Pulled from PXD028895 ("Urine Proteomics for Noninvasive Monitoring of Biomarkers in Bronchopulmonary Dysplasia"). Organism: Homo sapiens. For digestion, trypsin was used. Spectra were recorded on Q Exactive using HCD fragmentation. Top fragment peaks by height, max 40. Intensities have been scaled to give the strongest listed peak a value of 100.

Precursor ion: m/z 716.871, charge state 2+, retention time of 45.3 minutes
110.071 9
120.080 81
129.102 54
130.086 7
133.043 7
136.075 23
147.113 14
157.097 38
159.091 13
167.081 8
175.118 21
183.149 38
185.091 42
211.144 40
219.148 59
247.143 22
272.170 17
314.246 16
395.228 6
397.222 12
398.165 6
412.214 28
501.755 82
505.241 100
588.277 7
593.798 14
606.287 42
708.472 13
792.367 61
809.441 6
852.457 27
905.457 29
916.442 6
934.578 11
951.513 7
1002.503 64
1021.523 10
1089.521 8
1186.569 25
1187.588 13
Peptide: VFPSPLWTPC[+57.0215]TK
P(correct): 0.99
Runners-up: nothing close
Modified residues: carbamidomethylation on C10 | Share of listed intensity explained: 77% | Bonds covered: 7 of 11 | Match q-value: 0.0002 | Organism: Homo sapiens | Measured neutral mass: 1431.727 Da
Fragment matches:
F immonium: 120.080
y1-H2O: 129.102
y1-NH3: 130.086
C(cam) immonium: 133.043
y1: 147.113
PS-CO internal: 157.097
W immonium: 159.091
PS-H2O internal: 167.081
PL-CO internal: 183.149
PS internal: 185.091
PL internal: 211.144
a2: 219.148
b2: 247.143
PSPL internal: 395.228
PLW internal: 397.222
y8++: 501.755
y4: 505.241
y5-H2O: 588.277
y10++: 593.798
y5: 606.287
y6: 792.367
y7: 905.457
y8: 1002.503